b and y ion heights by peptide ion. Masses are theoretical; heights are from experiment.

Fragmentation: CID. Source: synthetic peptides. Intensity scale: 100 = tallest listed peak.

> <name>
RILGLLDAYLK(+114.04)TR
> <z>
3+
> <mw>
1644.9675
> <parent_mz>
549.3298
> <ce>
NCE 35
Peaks
mz 175.12 rel 4 ion y(1); mz 259.66 rel 3 ion y(3)²⁺; mz 276.17 rel 26 ion y(2); mz 277.19 rel 5 ion b(5)²⁺; mz 316.20 rel 15 ion y(4)²⁺; mz 333.74 rel 3 ion b(6)²⁺; mz 383.28 rel 4 ion b(3); mz 391.25 rel 12 ion b(7)²⁺; mz 397.73 rel 28 ion y(5)²⁺; mz 426.77 rel 21 ion b(8)²⁺;
mz 433.25 rel 19 ion y(6)²⁺; mz 440.30 rel 7 ion b(4); mz 490.76 rel 11 ion y(7)²⁺; mz 508.30 rel 32 ion b(9)²⁺; mz 518.30 rel 100 ion y(3); mz 553.38 rel 12 ion b(5); mz 564.84 rel 10 ion b(10)²⁺; mz 603.85 rel 1 ion y(9)²⁺; mz 631.39 rel 69 ion y(4); mz 632.36 rel 26 ion y(10)²⁺;
mz 666.47 rel 16 ion b(6); mz 685.91 rel 20 ion b(11)²⁺; mz 688.90 rel 2 ion y(11)²⁺; mz 736.44 rel 8 ion b(12)²⁺; mz 781.49 rel 28 ion b(7); mz 794.45 rel 30 ion y(5); mz 852.53 rel 43 ion b(8); mz 865.49 rel 6 ion y(6); mz 980.52 rel 6 ion y(7); mz 1015.59 rel 25 ion b(9);
mz 1128.68 rel 7 ion b(10)
END

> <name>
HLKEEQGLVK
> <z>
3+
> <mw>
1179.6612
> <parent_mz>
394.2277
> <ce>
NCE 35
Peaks
mz 147.11 rel 60 ion y(1); mz 246.18 rel 35 ion y(2); mz 251.15 rel 46 ion b(2); mz 254.65 rel 16 ion b(4)²⁺; mz 272.68 rel 1 ion y(5)²⁺; mz 319.17 rel 24 ion b(5)²⁺; mz 359.27 rel 6 ion y(3); mz 379.25 rel 12 ion b(3); mz 383.20 rel 23 ion b(6)²⁺; mz 401.72 rel 1 ion y(7)²⁺;
mz 411.71 rel 10 ion b(7)²⁺; mz 416.29 rel 62 ion y(4); mz 465.77 rel 49 ion y(8)²⁺; mz 468.25 rel 100 ion b(8)²⁺; mz 508.29 rel 33 ion b(4); mz 517.79 rel 58 ion b(9)²⁺; mz 522.31 rel 65 ion y(9)²⁺; mz 544.35 rel 22 ion y(5); mz 637.33 rel 18 ion b(5); mz 673.39 rel 10 ion y(6);
mz 765.39 rel 9 ion b(6); mz 802.43 rel 16 ion y(7); mz 822.41 rel 3 ion b(7); mz 935.49 rel 9 ion b(8)
END

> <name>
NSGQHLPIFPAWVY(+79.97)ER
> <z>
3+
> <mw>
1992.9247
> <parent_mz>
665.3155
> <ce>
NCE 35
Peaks
mz 416.67 rel 10 ion y(5)²⁺; mz 424.22 rel 1 ion b(8)²⁺; mz 497.76 rel 13 ion b(9)²⁺; mz 500.72 rel 100 ion y(7)²⁺; mz 524.22 rel 1 ion b(5); mz 546.29 rel 8 ion b(10)²⁺; mz 547.19 rel 21 ion y(3); mz 574.25 rel 33 ion y(8)²⁺; mz 581.80 rel 16 ion b(11)²⁺; mz 637.31 rel 13 ion b(6);
mz 646.26 rel 28 ion y(4); mz 674.84 rel 6 ion b(12)²⁺; mz 679.32 rel 3 ion y(10)²⁺; mz 724.38 rel 14 ion b(13)²⁺; mz 734.36 rel 1 ion b(7); mz 735.86 rel 1 ion y(11)²⁺; mz 804.39 rel 2 ion y(12)²⁺; mz 832.34 rel 20 ion y(5); mz 845.89 rel 2 ion b(14)²⁺; mz 847.44 rel 15 ion b(8);
mz 868.42 rel 1 ion y(13)²⁺; mz 896.93 rel 4 ion y(14)²⁺; mz 903.38 rel 6 ion y(6); mz 910.41 rel 1 ion b(15)²⁺; mz 940.45 rel 2 ion y(15)²⁺; mz 994.51 rel 42 ion b(9); mz 1000.43 rel 16 ion y(7); mz 1162.60 rel 6 ion b(11)
END

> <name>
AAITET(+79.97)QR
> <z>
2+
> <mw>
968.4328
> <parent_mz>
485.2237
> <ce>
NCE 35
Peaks
mz 175.12 rel 3 ion y(1); mz 256.17 rel 13 ion b(3); mz 303.18 rel 9 ion y(2); mz 357.21 rel 15 ion b(4); mz 414.19 rel 100 ion y(6)²⁺; mz 449.71 rel 5 ion y(7)²⁺; mz 613.23 rel 21 ion y(4); mz 667.27 rel 1 ion b(6); mz 714.28 rel 72 ion y(5); mz 795.33 rel 2 ion b(7);
mz 827.37 rel 11 ion y(6)
END

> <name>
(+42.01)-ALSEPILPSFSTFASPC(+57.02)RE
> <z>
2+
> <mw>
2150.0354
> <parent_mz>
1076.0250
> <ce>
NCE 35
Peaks
mz 314.17 rel 1 ion b(3); mz 443.21 rel 12 ion b(4); mz 540.27 rel 7 ion b(5); mz 561.24 rel 34 ion y(4); mz 648.28 rel 34 ion y(5); mz 653.35 rel 31 ion b(6); mz 693.31 rel 2 ion y(12)²⁺; mz 719.31 rel 12 ion y(6); mz 749.85 rel 6 ion y(13)²⁺; mz 766.43 rel 34 ion b(7);
mz 806.40 rel 2 ion y(14)²⁺; mz 854.92 rel 80 ion y(15)²⁺; mz 863.49 rel 1 ion b(8); mz 866.38 rel 8 ion y(7); mz 919.44 rel 10 ion y(16)²⁺; mz 950.52 rel 2 ion b(9); mz 962.96 rel 15 ion y(17)²⁺; mz 967.43 rel 5 ion y(8); mz 1002.50 rel 5 ion b(18)²⁺; mz 1019.50 rel 24 ion y(18)²⁺;
mz 1054.46 rel 15 ion y(9); mz 1097.59 rel 2 ion b(10); mz 1201.53 rel 2 ion y(10); mz 1288.56 rel 2 ion y(11); mz 1385.62 rel 100 ion y(12); mz 1432.74 rel 3 ion b(13); mz 1498.70 rel 21 ion y(13); mz 1503.77 rel 13 ion b(14); mz 1590.81 rel 11 ion b(15); mz 1708.84 rel 14 ion y(15)
END